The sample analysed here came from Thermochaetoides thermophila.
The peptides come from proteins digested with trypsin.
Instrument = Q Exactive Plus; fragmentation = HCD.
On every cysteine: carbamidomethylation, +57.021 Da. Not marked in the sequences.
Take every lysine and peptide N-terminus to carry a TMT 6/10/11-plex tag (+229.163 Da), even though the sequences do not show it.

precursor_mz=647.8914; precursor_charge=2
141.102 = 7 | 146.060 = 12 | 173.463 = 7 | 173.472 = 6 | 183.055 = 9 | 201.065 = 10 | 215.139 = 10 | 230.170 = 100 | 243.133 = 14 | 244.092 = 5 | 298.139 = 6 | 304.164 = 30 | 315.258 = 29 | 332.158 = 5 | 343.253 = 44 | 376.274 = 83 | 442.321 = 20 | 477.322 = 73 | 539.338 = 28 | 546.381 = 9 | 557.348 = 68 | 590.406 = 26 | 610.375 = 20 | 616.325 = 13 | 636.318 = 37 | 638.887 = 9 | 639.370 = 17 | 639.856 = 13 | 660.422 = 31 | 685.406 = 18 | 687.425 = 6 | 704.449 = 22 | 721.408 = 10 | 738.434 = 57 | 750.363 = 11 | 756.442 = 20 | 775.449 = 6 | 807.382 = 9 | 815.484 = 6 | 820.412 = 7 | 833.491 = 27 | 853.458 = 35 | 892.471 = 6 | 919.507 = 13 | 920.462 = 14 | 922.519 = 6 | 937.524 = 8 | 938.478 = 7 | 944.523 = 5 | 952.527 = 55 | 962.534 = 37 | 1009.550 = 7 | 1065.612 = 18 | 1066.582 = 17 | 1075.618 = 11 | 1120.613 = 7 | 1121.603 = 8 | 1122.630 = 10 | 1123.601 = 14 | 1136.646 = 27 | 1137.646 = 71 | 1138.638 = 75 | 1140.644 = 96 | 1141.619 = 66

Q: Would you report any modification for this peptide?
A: No, nothing to report.

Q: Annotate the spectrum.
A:
* 376.274 = y1
* 539.338 = y2
* 610.375 = y3
* 738.434 = y4
* 853.458 = y5
* 952.527 = y6
* 343.253 = b1
* 442.321 = b2
* 557.348 = b3
* 685.406 = b4
* 756.442 = b5
* 919.507 = b6
* 721.408 = y4-NH3
* 315.258 = a1
* 638.887 = precursor-H2O++
* 230.170 = cleaved tag

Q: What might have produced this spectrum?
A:
* IVDQAYK 0.99
Further peaks fit a co-eluting peptide: GSFDNGLK/2 at m/z 648.37, with y3 546.381, b4 636.318, y4 660.422, b5 750.363, y5 775.449, b6 807.382, b7 920.462, y6 922.519, y7 1009.550